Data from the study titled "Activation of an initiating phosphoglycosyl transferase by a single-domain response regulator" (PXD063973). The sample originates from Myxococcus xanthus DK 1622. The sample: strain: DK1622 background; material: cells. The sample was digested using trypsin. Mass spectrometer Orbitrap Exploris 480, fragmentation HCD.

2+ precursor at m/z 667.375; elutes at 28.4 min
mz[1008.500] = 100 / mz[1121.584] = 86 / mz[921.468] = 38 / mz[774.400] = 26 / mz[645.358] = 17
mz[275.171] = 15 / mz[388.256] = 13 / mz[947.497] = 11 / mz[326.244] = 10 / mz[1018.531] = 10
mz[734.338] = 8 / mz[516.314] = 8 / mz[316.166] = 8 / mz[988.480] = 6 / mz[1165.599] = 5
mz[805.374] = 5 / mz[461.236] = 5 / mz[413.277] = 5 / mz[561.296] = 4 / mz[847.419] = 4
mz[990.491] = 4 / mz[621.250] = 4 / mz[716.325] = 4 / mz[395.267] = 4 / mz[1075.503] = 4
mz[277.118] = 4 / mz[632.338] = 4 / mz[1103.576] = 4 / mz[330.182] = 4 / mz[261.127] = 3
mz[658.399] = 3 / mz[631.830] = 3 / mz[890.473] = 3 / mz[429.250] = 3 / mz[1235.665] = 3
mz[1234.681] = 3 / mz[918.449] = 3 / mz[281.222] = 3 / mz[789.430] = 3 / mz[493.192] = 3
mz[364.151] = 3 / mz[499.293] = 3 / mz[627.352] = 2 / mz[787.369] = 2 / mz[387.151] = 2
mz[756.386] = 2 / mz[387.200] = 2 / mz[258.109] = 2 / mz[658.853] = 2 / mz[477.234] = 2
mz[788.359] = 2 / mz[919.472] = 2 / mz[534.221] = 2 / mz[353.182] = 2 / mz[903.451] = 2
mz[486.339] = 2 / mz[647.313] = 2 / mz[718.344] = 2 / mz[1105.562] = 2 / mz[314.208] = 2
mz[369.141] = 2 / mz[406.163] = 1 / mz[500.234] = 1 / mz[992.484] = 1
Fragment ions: 258.109 [int EQ], 275.171 [y3], 277.118 [int FE], 314.208 [int IIS], 326.244 [b3], 364.151 [int SFE], 369.141 [int EEQ-18], 387.151 [int EEQ], 388.256 [y4], 395.267 [b4-18], 406.163 [int FEE], 413.277 [b4], 461.236 [y8^2], 477.234 [int ISFE], 493.192 [int SFEE], 500.234 [int EEQL], 516.314 [y5], 534.221 [int FEEQ], 561.296 [y10^2], 627.352 [y6-18], 645.358 [y6], 658.853 [precursor-17^2], 756.386 [y7-18], 774.400 [y7], 903.451 [y8-18], 921.468 [y8], 990.491 [y9-18], 1008.500 [y9], 1103.576 [y10-18], 1121.584 [y10]
Leading candidate: VIISFEEQLAGK
Assignment confidence: almost certain
Also possible: none found
Modified residues: none
Molecular formula: C61H100N14O19
Calculated mass: 1332.7289 Da
Matched intensity: 74%
Bond coverage: 8 of 11
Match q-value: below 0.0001
Source protein: Uncharacterized protein (MXAN_3716, Q1D621)
Residues: 126-137
Neutral mass: 1332.735 Da
Residues the ladder does not order: V1-I2, A10-K12